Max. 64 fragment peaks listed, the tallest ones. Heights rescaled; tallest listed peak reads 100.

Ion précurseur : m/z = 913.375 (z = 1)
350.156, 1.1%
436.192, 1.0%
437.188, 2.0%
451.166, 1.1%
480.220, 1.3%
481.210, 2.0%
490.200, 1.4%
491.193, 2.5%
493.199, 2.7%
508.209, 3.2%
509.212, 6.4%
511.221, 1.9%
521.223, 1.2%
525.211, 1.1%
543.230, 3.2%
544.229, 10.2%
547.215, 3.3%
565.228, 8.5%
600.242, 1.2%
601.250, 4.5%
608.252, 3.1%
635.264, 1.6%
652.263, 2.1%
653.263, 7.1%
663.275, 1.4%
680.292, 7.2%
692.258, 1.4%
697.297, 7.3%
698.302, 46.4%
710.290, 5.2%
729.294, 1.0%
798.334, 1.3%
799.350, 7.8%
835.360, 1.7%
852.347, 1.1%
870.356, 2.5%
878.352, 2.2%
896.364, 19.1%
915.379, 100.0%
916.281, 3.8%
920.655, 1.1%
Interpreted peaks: y5 = 543.230, y6 = 600.242, y7 = 697.297, y8 = 798.334, b5 = 508.209, b6 = 565.228, b7 = 652.263, y5-H2O = 525.211, b5-H2O = 490.200, b6-H2O = 547.215, a5 = 480.220
Peptide matches:
1. DTPGHGSGW: very strong
Modifications: none
Formula: C39H52N12O14
Monoisotopic mass: 912.3726 Da
Explained intensity: 12%
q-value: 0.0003
Protein: Splicing factor 3B subunit 1 (SF3B1, O75533)
Residues: 302-310
Organism: Homo sapiens
Measured neutral mass: 912.368 Da
Residues whose order the peaks leave open: G8-W9

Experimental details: Source organism: Homo sapiens. Proteolytic digestion was not part of the sample preparation. The instrument in this experiment was Bruker Daltonics timsTOF series.